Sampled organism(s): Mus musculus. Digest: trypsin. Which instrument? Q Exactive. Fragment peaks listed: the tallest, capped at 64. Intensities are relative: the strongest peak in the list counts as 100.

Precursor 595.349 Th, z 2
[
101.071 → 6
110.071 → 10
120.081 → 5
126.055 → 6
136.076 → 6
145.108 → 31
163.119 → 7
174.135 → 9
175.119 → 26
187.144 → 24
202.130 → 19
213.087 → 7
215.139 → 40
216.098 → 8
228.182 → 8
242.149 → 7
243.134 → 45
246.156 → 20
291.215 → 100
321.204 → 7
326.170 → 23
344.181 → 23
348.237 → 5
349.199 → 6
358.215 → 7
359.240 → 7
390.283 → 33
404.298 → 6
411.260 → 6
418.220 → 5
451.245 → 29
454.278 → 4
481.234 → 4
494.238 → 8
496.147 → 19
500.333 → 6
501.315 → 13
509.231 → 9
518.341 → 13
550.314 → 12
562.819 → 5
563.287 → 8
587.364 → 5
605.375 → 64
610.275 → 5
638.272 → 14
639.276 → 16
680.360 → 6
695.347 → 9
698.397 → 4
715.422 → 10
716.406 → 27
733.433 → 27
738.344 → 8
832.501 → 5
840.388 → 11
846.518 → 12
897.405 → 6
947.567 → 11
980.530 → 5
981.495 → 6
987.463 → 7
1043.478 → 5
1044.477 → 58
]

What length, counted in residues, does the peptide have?
The peptide is 9 residues long.

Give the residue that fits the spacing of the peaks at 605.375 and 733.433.
The gap equals 128.058 and corresponds to glutamine (Q), which has a residue mass of 128.059.

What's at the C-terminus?
Lysine [K].

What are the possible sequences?
LETLQSQVK[+144.1021]
Confidence: 99%

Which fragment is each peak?
101.071 imm Q, 145.108 whole tag, 215.139 a2, 216.098 int(QS), 242.149 int(LQ), 243.134 b2, 291.215 y1, 326.170 b3-H2O, 344.181 b3, 358.215 y5-H2O 2+, 390.283 y2, 500.333 y3-H2O, 501.315 y3-NH3, 518.341 y3, 587.364 y4-H2O, 605.375 y4, 715.422 y5-H2O, 716.406 y5-NH3, 733.433 y5, 846.518 y6, 947.567 y7

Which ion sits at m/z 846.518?
m/z 846.518 is labelled y6, which refers to the last 6 residues (LQSQVK), charge 1+.